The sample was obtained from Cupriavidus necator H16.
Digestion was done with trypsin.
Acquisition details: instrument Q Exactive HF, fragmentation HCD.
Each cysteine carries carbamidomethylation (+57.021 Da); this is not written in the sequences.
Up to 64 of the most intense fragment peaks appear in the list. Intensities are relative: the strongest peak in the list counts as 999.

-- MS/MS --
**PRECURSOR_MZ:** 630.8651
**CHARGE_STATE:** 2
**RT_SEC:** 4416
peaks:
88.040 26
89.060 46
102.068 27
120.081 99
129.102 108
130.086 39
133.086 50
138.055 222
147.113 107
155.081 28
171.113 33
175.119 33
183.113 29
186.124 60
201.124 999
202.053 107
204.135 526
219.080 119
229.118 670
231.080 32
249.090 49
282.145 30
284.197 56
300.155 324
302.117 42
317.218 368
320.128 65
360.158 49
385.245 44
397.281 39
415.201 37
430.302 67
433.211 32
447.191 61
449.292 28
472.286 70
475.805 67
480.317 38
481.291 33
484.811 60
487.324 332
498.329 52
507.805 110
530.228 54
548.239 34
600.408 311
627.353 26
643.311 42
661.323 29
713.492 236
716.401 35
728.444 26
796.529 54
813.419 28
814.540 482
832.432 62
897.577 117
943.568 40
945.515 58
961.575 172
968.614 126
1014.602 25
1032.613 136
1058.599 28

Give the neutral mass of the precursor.
1259.716 Da. Working: subtract the proton mass 1.00728 from the m/z, then multiply by 2.

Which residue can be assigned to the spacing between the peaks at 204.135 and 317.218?
The residue matching the gap of 113.083 is leucine or isoleucine (L/I), residue mass 113.084.

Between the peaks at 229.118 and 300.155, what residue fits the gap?
The two peaks differ by 71.037; this matches alanine (A), residue mass 71.037.

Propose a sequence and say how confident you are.
DLAM(+15.99)TLLGIIGK
Posterior probability: 0.99

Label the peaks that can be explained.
{"147.113": "y1", "204.135": "y2", "317.218": "y3", "430.302": "y4", "487.324": "y5", "600.408": "y6", "713.492": "y7", "814.540": "y8", "961.575": "y9", "481.291": "y9^2", "1032.613": "y10", "229.118": "b2", "300.155": "b3", "447.191": "b4", "548.239": "b5", "661.323": "b6", "129.102": "y1-H2O", "130.086": "y1-NH3", "186.124": "y2-H2O", "796.529": "y8-H2O", "897.577": "y9-CH4SO", "943.568": "y9-H2O", "449.292": "y9-CH4SO^2", "472.286": "y9-H2O^2", "968.614": "y10-CH4SO", "1014.602": "y10-H2O", "507.805": "y10-H2O^2", "282.145": "b3-H2O", "530.228": "b5-H2O", "643.311": "b6-H2O", "813.419": "b8-H2O", "88.040": "a1", "201.124": "a2", "171.113": "int. LG", "219.080": "int. AM(+15.99)", "231.080": "int. M(+15.99)T-H2O", "249.090": "int. M(+15.99)T", "284.197": "int. LLG", "302.117": "int. AM(+15.99)T-H2O", "320.128": "int. AM(+15.99)T", "385.245": "int. TLLG", "397.281": "int. LLGI", "433.211": "int. LAM(+15.99)T"}

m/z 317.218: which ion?
For m/z 317.218, the assignment is y3: the last 3 residues (IGK), charge 1+.

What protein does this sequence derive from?
DUF1840 domain-containing protein (H16_A0158, Q0KFB1), residues 18 to 29.